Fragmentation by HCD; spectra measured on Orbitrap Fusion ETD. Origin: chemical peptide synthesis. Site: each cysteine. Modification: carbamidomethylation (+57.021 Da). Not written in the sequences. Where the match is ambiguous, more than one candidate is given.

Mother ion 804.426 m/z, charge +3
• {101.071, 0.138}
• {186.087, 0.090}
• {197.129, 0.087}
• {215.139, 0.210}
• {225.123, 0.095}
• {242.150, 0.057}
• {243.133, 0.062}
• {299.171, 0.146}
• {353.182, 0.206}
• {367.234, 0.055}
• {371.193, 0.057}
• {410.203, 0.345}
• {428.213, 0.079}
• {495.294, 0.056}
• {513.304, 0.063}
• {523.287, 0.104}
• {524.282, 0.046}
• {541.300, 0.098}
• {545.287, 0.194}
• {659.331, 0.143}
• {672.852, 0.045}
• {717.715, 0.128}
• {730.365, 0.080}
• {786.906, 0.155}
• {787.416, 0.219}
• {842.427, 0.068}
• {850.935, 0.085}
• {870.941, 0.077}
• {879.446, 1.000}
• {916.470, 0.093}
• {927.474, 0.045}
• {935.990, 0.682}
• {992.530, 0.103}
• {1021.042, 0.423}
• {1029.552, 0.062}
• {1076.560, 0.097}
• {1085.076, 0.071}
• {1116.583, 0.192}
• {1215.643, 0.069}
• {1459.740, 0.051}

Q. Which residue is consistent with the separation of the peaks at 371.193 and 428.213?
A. The spacing comes out at 57.020. That corresponds to glycine (G), residue mass 57.021.

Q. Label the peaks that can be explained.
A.
879.45 y15++
935.99 y16++
1021.04 y18++
410.20 b4-H2O
787.42 y13++ iso1
215.14 a2
353.18 b3-H2O
545.29 y4
1116.58 y9
786.91 y13++
299.17 int(LQG)
659.33 y5
101.07 imm Q
523.29 b5-H2O
992.53 y17++
541.30 b5
1076.56 y19-NH3++
225.12 b2-H2O
916.47 y7
186.09 int(QG)
850.94 y14++
730.37 y12++
428.21 b4
870.94 y15-NH3++
1085.08 y19++
1215.64 y10
842.43 y14-NH3++
513.30 a5
243.13 b2
1029.55 y8
242.15 int(LQ)
371.19 b3
524.28 b5-H2O iso1
672.85 y11++
927.47 y16-NH3++

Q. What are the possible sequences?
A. {"ELQGLIGQLDEVSLEKNPCIR": 0.99}

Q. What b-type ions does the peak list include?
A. b2, b3, b4 and b5.

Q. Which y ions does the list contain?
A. y4, y5, y7, y8, y9, y10, y11, y12, y13, y14, y15, y16, y17, y18 and y19.

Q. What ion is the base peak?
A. Ion y15++ is the peak at m/z 879.446: the last 15 residues (GQLDEVSLEKNPCIR), charge 2+.